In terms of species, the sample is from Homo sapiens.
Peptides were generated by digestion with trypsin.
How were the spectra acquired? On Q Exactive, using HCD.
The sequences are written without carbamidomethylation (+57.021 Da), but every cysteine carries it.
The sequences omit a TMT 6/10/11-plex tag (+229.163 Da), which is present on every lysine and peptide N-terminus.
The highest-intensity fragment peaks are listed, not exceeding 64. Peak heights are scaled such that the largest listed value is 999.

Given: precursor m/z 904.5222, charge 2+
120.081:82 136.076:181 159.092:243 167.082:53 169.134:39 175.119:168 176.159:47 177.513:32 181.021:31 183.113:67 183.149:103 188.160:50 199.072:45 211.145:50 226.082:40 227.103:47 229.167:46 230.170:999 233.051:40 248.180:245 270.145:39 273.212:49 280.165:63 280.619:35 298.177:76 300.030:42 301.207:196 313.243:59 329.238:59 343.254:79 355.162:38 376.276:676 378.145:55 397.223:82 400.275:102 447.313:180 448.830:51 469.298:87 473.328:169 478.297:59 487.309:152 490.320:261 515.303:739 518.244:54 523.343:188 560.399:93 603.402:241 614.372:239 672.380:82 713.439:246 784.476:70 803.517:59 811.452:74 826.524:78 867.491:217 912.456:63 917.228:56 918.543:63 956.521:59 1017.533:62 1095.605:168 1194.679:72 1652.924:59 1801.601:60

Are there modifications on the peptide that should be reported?
None to report.

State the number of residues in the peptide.
Number of residues: 12.

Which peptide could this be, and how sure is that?
AVDVVLDCFLAK [very high, 99%]

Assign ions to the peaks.
ion	m/z
y1+	376.28
y2+	447.31
y3+	560.40
y5+	867.49
y7+	1095.61
y8+	1194.68
b1+	301.21
b2+	400.28
b3+	515.30
b4+	614.37
b5+	713.44
b6+	826.52
a1+	273.21
a3+	487.31
imm(F)	120.08
cleaved tag	230.17

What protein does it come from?
Tapasin-related protein (TAPBPL, Q9BX59), residues 32 to 43.